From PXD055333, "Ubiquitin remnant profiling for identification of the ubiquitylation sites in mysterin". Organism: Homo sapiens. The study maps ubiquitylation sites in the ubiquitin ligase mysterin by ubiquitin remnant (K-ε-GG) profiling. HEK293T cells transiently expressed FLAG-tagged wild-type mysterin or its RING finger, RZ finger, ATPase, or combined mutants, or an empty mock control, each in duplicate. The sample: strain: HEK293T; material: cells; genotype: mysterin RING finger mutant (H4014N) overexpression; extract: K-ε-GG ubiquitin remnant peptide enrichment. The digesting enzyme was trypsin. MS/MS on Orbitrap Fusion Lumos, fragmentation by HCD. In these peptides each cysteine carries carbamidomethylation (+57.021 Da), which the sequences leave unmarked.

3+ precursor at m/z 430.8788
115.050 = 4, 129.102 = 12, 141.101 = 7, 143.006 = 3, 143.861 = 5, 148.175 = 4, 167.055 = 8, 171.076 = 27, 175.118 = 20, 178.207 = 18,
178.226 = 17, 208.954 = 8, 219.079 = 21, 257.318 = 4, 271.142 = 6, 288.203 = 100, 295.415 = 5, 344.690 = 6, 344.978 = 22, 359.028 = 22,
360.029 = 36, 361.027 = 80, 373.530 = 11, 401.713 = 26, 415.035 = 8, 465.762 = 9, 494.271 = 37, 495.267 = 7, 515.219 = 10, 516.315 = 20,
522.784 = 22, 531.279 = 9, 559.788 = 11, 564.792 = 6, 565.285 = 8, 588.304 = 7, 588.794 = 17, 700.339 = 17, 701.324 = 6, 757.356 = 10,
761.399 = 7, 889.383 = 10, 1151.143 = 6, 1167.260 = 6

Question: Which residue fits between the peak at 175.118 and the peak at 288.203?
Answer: The spacing comes out at 113.085. That corresponds to leucine or isoleucine (L/I), residue mass 113.084.

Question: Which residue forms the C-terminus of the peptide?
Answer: Arginine, R.

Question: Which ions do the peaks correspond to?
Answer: 175.118: y1, 219.079: a2, 288.203: y2, 344.690: y5²⁺, 401.713: y6²⁺, 515.219: internal NRED, 522.784: y7²⁺, 588.304: y8²⁺

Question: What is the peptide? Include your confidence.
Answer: DMK(gg)NREDLR
Estimated probability: 0.99
Alternatives: n/a

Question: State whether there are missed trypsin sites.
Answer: 1, on the C-terminal side of R5.